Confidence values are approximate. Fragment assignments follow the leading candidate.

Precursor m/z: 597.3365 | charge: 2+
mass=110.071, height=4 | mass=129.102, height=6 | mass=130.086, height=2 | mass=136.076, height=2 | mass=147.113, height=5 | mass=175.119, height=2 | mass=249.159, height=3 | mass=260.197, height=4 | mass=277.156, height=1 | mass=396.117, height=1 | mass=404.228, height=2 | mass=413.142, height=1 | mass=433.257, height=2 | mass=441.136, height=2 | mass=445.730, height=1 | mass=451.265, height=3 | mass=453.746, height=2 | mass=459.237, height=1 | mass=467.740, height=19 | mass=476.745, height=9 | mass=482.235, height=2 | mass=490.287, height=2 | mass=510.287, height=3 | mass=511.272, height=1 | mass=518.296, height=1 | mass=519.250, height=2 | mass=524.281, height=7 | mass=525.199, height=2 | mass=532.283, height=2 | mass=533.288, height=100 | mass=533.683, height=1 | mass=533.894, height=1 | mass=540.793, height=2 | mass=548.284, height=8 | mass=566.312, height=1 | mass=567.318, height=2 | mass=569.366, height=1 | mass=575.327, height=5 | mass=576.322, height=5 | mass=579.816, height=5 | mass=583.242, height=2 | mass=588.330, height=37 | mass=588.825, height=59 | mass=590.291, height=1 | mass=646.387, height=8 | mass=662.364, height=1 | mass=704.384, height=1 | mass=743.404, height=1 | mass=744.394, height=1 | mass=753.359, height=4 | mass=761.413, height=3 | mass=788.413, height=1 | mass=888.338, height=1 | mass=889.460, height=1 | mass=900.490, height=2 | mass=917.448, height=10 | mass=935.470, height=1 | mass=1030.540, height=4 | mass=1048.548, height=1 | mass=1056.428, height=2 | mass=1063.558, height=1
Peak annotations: 147.113 (y_1 +K); 260.197 (y_2 +I); 490.287 (y_4 +TE); 646.387 (y_5 +R); 761.413 (y_6 +D); 540.793 (y_8++ +YR); 277.156 (b_2 +LY); 433.257 (b_3 +R); 548.284 (b_4 +D); 704.384 (b_5 +R); 467.740 (b_7++ +TE); 524.281 (b_8++ +I); 129.102 (y_1-H2O); 130.086 (y_1-NH3); 743.404 (y_6-H2O); 744.394 (y_6-NH3); 900.490 (y_7-NH3); 1063.558 (y_8-NH3); 532.283 (y_8-NH3++); 917.448 (b_7-NH3); 1030.540 (b_8-NH3); 249.159 (a_2); 588.330 (prec-H2O++); 588.825 (prec-NH3++); 136.076 (imm(Y))
Leading candidate: LYRDRTEIK - secure
Modifications: none | Elemental formula: C52H88N16O16 | Share of listed intensity explained: 52% | Backbone bonds with an ion: 7 of 8 | Protein match: Lipoprotein (Amuc_0700, B2UQ02) | Residues: 98-106 | Observed mass: 1192.658 Da

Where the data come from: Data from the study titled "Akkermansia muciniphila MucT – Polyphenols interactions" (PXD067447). Sample from Akkermansia muciniphila ATCC BAA-835. The sample: strain: MucT (ATCC BAA-835); material: cells; medium: basal medium; treatment: vehicle control; time: 21 h. Peptides were generated by digestion with trypsin. MS2 spectra: HCD, acquired on Orbitrap Exploris 480.